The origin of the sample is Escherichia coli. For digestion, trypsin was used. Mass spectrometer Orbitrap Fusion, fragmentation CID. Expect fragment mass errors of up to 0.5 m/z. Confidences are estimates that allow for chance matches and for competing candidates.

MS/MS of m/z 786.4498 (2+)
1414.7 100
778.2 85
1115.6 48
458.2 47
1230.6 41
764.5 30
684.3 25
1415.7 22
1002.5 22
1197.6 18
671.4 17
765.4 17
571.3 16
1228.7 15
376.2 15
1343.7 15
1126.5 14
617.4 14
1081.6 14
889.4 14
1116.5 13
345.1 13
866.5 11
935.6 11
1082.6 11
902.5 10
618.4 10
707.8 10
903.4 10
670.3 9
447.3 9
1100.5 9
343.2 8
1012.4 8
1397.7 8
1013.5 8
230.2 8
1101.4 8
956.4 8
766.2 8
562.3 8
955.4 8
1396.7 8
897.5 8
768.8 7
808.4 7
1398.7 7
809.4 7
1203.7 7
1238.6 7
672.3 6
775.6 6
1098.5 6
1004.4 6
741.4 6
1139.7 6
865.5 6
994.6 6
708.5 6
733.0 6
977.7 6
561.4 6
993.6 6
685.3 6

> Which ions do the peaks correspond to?
376.2 (y(1)), 447.3 (y(2)), 617.4 (y(4)), 764.5 (y(5)), 865.5 (y(6)), 993.6 (y(7)), 345.1 (b(1)), 808.4 (b(5)), 955.4 (b(6)), 1012.4 (b(7)), 561.4 (b(3)-H2O), 562.3 (b(3)-NH3), 994.6 (b(7)-H2O), 765.4 (y(5) M+1)

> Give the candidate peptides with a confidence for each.
(tmt)-DFSQTFGLAK(tmt)
Probability correct: 0.99